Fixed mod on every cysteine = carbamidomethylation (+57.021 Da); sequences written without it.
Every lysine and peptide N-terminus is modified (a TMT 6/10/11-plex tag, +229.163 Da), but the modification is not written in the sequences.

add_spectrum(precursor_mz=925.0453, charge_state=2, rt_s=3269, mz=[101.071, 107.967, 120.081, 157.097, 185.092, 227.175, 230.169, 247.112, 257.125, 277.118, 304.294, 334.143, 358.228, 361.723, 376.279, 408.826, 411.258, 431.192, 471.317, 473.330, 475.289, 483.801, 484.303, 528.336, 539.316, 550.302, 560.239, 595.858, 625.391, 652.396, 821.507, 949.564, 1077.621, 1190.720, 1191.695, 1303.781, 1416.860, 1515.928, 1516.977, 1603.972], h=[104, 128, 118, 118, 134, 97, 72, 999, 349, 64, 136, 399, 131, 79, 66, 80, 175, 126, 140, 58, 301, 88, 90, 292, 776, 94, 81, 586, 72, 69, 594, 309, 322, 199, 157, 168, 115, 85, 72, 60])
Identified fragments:
247.112	y2
334.143	y3
358.228	b1
471.317	b2
528.336	b3
625.391	b4
821.507	b6
949.564	b7
1077.621	b8
1190.720	b9
1303.781	b10
1416.860	b11
1515.928	b12
157.097	internal SP-CO
185.092	internal SP
227.175	internal II
257.125	internal QQ
550.302	internal PPVQQ
101.071	imm Q
230.169	cleaved tag
Rank 1: QLGPPVQQIILVSPM (prob. 0.99)
Monoisotopic mass: 1848.0746 Da
Explained intensity: 59%
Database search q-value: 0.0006
Protein: General vesicular transport factor p115 (Uso1, P41542)
Taxon: Rattus norvegicus
Measured neutral mass: 1848.076 Da

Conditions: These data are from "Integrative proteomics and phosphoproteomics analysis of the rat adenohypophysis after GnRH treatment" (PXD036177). The biological source of the sample is Rattus norvegicus. Sample details: material: adenohypophysis; multiplexed conditions: negative control and GnRH (gonadorelin) treated. Digestion enzyme: trypsin. Instrument: Q Exactive HF, HCD.